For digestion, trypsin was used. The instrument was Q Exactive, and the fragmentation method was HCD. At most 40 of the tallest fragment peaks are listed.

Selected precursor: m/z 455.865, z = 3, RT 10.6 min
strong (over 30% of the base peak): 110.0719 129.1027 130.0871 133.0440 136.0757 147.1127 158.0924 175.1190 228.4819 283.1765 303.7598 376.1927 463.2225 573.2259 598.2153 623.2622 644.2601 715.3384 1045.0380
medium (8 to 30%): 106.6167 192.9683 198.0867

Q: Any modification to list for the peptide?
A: Yes, the peptide bears carbamidomethylation on C8.

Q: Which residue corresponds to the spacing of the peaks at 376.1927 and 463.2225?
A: With a residue mass of 87.0320, serine (S) matches the gap of 87.0298.

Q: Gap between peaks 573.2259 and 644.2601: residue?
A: Observed difference: 71.0342. Matching residue: alanine (A). Residue mass: 71.0371.

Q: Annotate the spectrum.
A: 175.1190 y1 +R | 376.1927 y4 +GGS | 463.2225 y5 +S | 623.2622 y6 +C(+57.02) | 573.2259 b5 | 644.2601 b6 +A | 158.0924 y1-NH3 | 133.0440 immonium C(cam)

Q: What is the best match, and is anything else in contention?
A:
* DDRGEAVC(+57.02)SGGSR (0.99)